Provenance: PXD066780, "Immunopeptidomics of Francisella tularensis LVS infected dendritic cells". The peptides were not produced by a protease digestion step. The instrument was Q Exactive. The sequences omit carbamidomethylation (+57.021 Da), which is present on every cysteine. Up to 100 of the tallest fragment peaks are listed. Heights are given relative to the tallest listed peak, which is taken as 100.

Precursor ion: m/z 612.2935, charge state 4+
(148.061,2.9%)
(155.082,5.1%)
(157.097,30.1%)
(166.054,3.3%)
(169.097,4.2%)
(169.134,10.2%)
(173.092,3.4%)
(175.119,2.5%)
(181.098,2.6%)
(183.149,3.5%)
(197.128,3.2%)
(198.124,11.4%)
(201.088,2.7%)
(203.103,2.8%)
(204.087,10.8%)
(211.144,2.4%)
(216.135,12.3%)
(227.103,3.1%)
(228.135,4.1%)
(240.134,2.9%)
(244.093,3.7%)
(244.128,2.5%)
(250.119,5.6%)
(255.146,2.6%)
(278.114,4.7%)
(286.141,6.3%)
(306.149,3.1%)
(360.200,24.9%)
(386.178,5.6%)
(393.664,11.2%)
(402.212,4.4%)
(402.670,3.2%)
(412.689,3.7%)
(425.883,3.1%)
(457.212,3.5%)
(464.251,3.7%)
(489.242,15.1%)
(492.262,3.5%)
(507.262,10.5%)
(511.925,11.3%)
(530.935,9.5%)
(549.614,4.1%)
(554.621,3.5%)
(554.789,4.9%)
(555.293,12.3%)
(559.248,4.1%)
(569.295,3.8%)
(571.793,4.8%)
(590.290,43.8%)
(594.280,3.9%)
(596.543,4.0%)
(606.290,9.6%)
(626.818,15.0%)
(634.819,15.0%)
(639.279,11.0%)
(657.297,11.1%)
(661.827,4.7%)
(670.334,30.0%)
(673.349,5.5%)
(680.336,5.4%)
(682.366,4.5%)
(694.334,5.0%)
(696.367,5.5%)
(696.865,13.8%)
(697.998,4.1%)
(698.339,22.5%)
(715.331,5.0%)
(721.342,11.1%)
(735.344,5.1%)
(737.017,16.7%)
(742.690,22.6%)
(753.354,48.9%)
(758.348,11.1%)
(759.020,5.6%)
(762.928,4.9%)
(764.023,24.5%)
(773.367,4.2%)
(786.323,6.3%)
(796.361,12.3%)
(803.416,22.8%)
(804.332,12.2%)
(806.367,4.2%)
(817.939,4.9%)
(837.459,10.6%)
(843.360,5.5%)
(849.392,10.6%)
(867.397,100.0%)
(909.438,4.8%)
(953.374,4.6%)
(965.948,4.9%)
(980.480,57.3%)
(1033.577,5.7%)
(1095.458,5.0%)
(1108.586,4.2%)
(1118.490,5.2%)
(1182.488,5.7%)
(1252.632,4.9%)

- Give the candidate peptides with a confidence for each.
  GVEAARDNM[Oxidation]FSGSKINYTENRA (confident, 99%)

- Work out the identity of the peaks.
  360.200 y3
489.242 y4
590.290 y5
753.354 y6
867.397 y7
980.480 y8
1108.586 y9
554.789 y9++
1252.632 y11
626.818 y11++
670.334 y12++
764.023 y20+++
157.097 b2
286.141 b3
735.344 y6-H2O
849.392 y7-H2O
661.827 y12-NH3++
796.361 b8-NH3
173.092 internal-EA-CO
198.124 internal-SK-H2O
201.088 internal-EA
216.135 internal-SK
228.135 internal-IN
244.093 internal-EN
250.119 internal-NY-CO
278.114 internal-NY
386.178 internal-RDN

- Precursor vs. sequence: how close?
  m/z (calc) = 612.2908; error = +4.3 ppm.

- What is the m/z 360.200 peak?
  mz=360.200; ion=y3; description=the last 3 residues (NRA), charge 1+

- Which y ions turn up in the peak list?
  y3, y4, y5, y6, y7, y8, y9, y11, y12 and y20.